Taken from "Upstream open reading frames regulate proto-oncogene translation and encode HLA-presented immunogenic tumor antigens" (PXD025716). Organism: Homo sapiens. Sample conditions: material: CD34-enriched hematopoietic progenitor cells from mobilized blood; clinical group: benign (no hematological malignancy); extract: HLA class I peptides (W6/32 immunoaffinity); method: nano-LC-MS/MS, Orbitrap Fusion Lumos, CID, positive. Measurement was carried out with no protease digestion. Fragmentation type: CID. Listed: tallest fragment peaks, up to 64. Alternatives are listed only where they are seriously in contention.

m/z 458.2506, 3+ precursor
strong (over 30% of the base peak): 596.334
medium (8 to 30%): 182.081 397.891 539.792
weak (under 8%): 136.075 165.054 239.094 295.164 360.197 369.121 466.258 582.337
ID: RLHGLPEQFLY
Estimated probability: 90%
Formula: C65H97N17O16 | Error: +0.0 ppm | Explained intensity: 88% | Bonds covered: 3 of 10 | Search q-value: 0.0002
Annotated peaks:
m/z 136.075: immonium Y
m/z 182.081: y1
m/z 295.164: y2
m/z 466.258: b8++
m/z 539.792: b9++
m/z 596.334: b10++